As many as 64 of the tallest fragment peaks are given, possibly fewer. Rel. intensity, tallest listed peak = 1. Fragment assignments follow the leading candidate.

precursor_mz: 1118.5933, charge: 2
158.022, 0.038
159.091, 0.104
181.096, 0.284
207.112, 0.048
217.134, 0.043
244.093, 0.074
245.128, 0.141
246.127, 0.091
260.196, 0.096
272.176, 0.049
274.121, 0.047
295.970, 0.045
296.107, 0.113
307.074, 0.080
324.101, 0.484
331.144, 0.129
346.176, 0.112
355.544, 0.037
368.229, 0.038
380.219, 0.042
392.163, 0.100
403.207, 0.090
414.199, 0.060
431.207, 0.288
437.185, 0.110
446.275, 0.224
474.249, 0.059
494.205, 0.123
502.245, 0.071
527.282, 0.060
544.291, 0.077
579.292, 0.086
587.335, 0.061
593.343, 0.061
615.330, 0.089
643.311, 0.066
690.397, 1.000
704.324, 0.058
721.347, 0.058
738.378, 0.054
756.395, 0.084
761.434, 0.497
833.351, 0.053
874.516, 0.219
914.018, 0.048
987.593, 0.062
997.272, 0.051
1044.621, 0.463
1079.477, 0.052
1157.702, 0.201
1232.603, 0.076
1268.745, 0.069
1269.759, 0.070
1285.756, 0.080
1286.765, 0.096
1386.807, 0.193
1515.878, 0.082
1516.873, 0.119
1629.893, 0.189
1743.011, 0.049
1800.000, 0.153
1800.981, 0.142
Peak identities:
| m/z | ion |
|---|---|
| 260.20 | y2 |
| 446.28 | y3 |
| 593.34 | y4 |
| 690.40 | y5 |
| 761.43 | y6 |
| 874.52 | y7 |
| 987.59 | y8 |
| 1044.62 | y9 |
| 1157.70 | y10 |
| 1285.76 | y11 |
| 1386.81 | y12 |
| 1629.89 | y14 |
| 1800.00 | y16 |
| 324.10 | b2 |
| 437.19 | b3 |
| 494.21 | b4 |
| 1079.48 | b9 |
| 1268.75 | y11-NH3 |
| 833.35 | b7-NH3 |
| 296.11 | a2 |
| 217.13 | internal-PF-CO |
| 244.09 | internal-NE |
| 245.13 | internal-PF |
| 246.13 | internal-C[Carbamidomethyl]I-CO |
| 274.12 | internal-C[Carbamidomethyl]I |
| 331.14 | internal-C[Carbamidomethyl]IG |
| 414.20 | internal-GLNE |
| 431.21 | internal-PFW |
| 502.25 | internal-APFW |
| 544.29 | internal-PFWL |
| 159.09 | immonium W |
| 1286.77 | y11 iso1 |
Suggested sequence: YC[Carbamidomethyl]IGLNETQLGIIAPFWLK [0.99]
Chemical formula: C106H162N24O27S | Monoisotopic mass: 2235.1762 Da | Precursor error: -1.9 ppm | Matched intensity: 71% | Backbone bonds with an ion: 15 of 18 | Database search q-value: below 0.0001 | Protein: Enoyl-CoA delta isomerase 1, mitochondrial (ECI1, P42126) | Order not fixed by the main ion series: Y1-C2, N6-E7, L18-K19

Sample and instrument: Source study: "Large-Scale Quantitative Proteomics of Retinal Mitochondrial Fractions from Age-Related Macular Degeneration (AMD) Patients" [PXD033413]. The sample comes from Homo sapiens. Sample conditions: material: retinal pigment epithelium, organelle-enriched fraction; clinical group: early AMD (Minnesota Grading System stage 2). The digesting enzyme was trypsin. Run on Orbitrap Fusion Lumos.